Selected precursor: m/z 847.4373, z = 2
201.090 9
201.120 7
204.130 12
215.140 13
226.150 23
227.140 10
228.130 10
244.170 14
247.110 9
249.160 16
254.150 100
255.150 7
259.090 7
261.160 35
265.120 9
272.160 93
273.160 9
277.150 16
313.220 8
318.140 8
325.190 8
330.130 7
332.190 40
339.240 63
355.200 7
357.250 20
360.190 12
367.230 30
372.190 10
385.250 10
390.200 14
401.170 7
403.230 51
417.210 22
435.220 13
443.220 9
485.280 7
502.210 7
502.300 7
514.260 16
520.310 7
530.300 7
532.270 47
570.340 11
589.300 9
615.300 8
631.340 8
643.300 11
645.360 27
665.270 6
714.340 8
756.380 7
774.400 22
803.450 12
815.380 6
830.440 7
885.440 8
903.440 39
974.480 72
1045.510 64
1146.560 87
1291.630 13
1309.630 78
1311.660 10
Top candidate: LGTIYTAAEEIEAAGGK (confidence 0.99)
Modifications: none; Elemental formula: C74H120N18O27; Calculated mass: 1692.8570 Da; Explained intensity: 70%; Bonds covered: 12 of 16; Neutral mass: 1692.860 Da; Residues whose order the peaks leave open: L1-T3, G15-K17
Fragment ions:
- 254.150: b3-H2O
- 272.160: b3
- 1146.560: y12
- 1309.630: y13
- 974.480: y10
- 1045.510: y11
- 403.230: y5
- 532.270: y6
- 332.190: y4
- 903.440: y9
- 261.160: y3
- 367.230: b4-H2O
- 645.360: y7
- 774.400: y8
- 357.250: a4
- 514.260: y6-H2O
- 244.170: a3
- 215.140: internal TI
- 435.220: internal GTIY
- 1291.630: b12
- 385.250: b4
- 265.120: internal YT
- 443.220: y9-H2O++
- 885.440: y9-H2O
- 631.340: b6-H2O
- 530.300: b5-H2O
- 330.130: internal AEE
- 756.380: y8-H2O
- 259.090: internal EE

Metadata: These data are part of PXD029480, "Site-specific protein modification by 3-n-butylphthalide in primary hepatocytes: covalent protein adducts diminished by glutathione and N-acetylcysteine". The sample was sourced from Rattus norvegicus. Primary rat hepatocyte proteins digested and analysed by LC-MS/MS on a Q Exactive HF-X to identify 3-OH-NBP-modified Cys, Lys and Ser sites. The digestion used trypsin. MS instrument: Q Exactive HF-X.